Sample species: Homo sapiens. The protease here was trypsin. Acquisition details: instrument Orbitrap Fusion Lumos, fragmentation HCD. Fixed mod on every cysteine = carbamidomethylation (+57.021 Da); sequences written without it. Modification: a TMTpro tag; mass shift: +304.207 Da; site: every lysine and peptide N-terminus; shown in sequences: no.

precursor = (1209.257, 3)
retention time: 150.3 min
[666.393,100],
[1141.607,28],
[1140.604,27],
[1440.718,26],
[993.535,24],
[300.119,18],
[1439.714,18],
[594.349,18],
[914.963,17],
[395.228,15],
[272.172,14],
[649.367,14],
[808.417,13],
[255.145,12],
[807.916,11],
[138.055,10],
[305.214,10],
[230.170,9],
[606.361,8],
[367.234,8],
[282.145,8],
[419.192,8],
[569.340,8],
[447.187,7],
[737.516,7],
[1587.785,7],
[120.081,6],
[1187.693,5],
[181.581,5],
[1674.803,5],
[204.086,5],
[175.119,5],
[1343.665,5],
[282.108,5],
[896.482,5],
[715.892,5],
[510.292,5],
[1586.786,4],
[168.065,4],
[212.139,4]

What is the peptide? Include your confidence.
* KTSFDQDS(ph)DVDIFPSDFPTEPPSLPR [confident]

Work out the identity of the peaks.
666.393 -> y(6), 1141.607 -> y(10) iso1, 1140.604 -> y(10), 1440.718 -> y(13) iso1, 993.535 -> y(9), 300.119 -> int. PSD, 1439.714 -> y(13), 594.349 -> b(5)²⁺, 914.963 -> b(11)-H3PO4²⁺, 395.228 -> int. PPSL, 272.172 -> y(2), 649.367 -> y(6)-NH3, 808.417 -> b(9)-H3PO4²⁺ iso1, 255.145 -> y(2)-NH3, 807.916 -> b(9)-H3PO4²⁺, 305.214 -> intact tag, 282.145 -> int. PPS, 569.340 -> y(5), 447.187 -> int. FPSD, 737.516 -> b(1), 1587.785 -> y(14) iso1, 120.081 -> imm. F, 1187.693 -> b(5), 175.119 -> y(1), 282.108 -> int. PSD-H2O, 896.482 -> y(8), 715.892 -> b(7)²⁺, 1586.786 -> y(14)

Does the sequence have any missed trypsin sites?
Yes, 1; the enzyme did not cut after K1.